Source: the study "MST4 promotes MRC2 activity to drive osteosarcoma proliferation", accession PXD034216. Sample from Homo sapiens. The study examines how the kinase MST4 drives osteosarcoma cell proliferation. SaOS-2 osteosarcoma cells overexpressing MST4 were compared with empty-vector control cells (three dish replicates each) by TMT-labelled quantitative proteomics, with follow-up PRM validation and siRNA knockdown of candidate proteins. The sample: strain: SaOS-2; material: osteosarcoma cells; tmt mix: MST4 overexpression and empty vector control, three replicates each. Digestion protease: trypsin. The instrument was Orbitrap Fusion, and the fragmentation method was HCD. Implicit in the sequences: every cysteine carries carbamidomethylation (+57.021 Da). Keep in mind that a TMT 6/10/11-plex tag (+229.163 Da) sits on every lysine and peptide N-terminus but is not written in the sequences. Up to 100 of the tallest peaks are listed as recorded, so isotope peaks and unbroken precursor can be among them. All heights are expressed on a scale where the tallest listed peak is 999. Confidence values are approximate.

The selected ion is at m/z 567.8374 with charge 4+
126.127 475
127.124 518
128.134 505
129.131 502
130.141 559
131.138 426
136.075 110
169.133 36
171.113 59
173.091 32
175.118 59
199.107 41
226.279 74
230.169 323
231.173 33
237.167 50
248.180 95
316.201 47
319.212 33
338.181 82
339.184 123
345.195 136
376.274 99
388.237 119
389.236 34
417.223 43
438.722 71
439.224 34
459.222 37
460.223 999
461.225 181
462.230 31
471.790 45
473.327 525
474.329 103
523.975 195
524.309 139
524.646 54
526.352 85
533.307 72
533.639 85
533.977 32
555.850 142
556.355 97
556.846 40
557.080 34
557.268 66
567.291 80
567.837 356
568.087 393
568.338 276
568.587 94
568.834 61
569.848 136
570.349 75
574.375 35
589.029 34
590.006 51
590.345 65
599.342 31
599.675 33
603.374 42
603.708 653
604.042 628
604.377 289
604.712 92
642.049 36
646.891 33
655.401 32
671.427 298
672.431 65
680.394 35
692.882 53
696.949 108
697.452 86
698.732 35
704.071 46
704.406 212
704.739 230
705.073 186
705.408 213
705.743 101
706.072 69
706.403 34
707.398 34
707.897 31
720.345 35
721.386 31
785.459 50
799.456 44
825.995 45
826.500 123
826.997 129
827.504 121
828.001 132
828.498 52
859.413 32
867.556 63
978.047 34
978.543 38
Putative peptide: DDPYRPAKPVPTPK - confident
Modifications: only the fixed ones
Formula: C96[13C]12H173N22[15N]3O27
Monoisotopic mass: 2267.3246 Da
Error: -1.8 ppm
Matched intensity: 70%
From protein: Serine/threonine-protein kinase RIO3 (RIOK3, O14730)
Protein positions: 139-152
Taxon: Homo sapiens
Observed mass: 2267.320 Da
Assigned peaks:
- 376.274: y1
- 473.327: y2
- 237.167: y2^2+
- 574.375: y3
- 671.427: y4
- 867.556: y6
- 696.949: y9^2+
- 603.708: y12^3+
- 642.049: y13^3+
- 345.195: b1
- 460.223: b2
- 720.345: b4
- 438.722: b5^2+
- 799.456: b10^2+
- 533.307: b10^3+
- 599.342: b12^3+
- 859.413: b5-NH3
- 692.882: b8-NH3^2+
- 567.837: prec^4+
- 171.113: internal-PT-CO
- 199.107: internal-PT
- 417.223: internal-PYR
- 526.352: internal-PAK
- 136.075: imm Y
- 230.169: tag ion
- 126.127: tag reporter
- 127.124: tag reporter
- 128.134: tag reporter
- 129.131: tag reporter
- 130.141: tag reporter
- 131.138: tag reporter
- 231.173: tag ion isotope
- 439.224: b5^2+ isotope
- 461.225: b2 isotope
- 462.230: b2 2nd isotope
- 474.329: y2 isotope
- 533.639: b10^3+ isotope
- 533.977: b10^3+ 2nd isotope
- 568.087: prec^4+ isotope
- 568.338: prec^4+ 2nd isotope
- 568.587: prec^4+ 3rd isotope
- 599.675: b12^3+ isotope
- 604.042: y12^3+ isotope
- 604.377: y12^3+ 2nd isotope
- 604.712: y12^3+ 3rd isotope
- 672.431: y4 isotope
- 697.452: y9^2+ isotope